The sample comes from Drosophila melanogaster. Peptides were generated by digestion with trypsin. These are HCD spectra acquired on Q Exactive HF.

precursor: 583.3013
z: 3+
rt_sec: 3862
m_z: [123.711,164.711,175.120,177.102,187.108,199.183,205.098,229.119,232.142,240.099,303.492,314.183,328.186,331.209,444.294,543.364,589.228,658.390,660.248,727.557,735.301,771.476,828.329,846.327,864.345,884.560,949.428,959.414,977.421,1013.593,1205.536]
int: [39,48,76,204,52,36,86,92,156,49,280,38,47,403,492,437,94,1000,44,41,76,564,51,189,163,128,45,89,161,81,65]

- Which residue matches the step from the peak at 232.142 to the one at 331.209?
  The difference is 99.067, which corresponds to valine (V), residue mass 99.068.

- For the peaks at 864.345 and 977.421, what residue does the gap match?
  Taking the difference yields 113.076, in agreement with leucine or isoleucine (L/I), residue mass 113.084.

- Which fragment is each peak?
  175.120: y1 +R, 232.142: y2 +G, 331.209: y3 +V, 444.294: y4 +L, 543.364: y5 +V, 658.390: y6 +D, 771.476: y7 +I, 884.560: y8 +I, 205.098: b2 +GF, 735.301: b7, 864.345: b8 +E, 977.421: b9 +I, 1205.536: b11 +ID, 314.183: y3-NH3, 589.228: b6-H2O, 846.327: b8-H2O, 959.414: b9-H2O, 177.102: a2, 949.428: a9, 229.119: int ID, 328.186: int IDV

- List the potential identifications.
  GFGTDEQEIIDVLVGR, 0.99

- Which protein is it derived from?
  Annexin B10 (AnxB10, P22465), residues 30 to 45.